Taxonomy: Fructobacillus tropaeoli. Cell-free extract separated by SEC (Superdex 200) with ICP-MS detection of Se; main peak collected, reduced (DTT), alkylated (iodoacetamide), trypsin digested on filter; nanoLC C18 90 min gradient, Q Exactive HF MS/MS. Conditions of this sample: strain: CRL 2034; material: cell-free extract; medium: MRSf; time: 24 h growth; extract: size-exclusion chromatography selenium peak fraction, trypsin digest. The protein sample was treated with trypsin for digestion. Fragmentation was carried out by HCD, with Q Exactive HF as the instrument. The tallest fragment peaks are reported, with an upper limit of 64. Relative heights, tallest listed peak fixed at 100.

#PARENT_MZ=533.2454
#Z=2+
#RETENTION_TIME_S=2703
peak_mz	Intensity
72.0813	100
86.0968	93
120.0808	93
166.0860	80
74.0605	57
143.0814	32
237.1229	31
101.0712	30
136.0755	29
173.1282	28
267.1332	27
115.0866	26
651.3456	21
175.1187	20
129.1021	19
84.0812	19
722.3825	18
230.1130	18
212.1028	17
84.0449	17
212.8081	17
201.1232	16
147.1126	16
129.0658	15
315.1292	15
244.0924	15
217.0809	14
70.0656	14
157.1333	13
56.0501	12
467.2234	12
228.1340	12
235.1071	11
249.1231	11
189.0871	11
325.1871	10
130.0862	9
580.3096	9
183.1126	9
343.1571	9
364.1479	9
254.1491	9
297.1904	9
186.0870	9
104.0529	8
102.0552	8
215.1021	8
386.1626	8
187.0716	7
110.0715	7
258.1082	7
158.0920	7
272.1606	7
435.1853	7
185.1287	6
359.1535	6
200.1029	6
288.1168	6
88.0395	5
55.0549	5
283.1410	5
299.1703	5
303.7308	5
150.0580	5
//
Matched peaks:
m/z 166.09: y1 +F
m/z 267.13: y2 +T
m/z 129.07: b2 +GA
m/z 228.13: b3 +V
m/z 343.16: b4 +D
m/z 249.12: y2-H2O
m/z 364.15: y3-H2O
m/z 435.19: y4-H2O
m/z 101.07: a2
m/z 258.11: int(AAD)
m/z 288.12: int(ADT)
m/z 315.13: int(DQA)
m/z 359.15: int(AADT)
m/z 72.08: immonium V
m/z 74.06: immonium T
m/z 84.04: immonium Q-NH3
m/z 88.04: immonium D
m/z 120.08: immonium F
Leading candidate: GAVDQAAADTF
Probability correct: 0.99
Precursor error: -1.1 ppm
Explained intensity: 43%
Backbone bonds with an ion: 5 of 10
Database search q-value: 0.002
Protein match: Phosphoketolase (FTRO_0080320, A0A3F3H105)
Residues: 773-783
Observed mass: 1064.476 Da
Cleavage: one end was not made by the enzyme
Residues whose order the peaks leave open: G1-A2, Q5-D9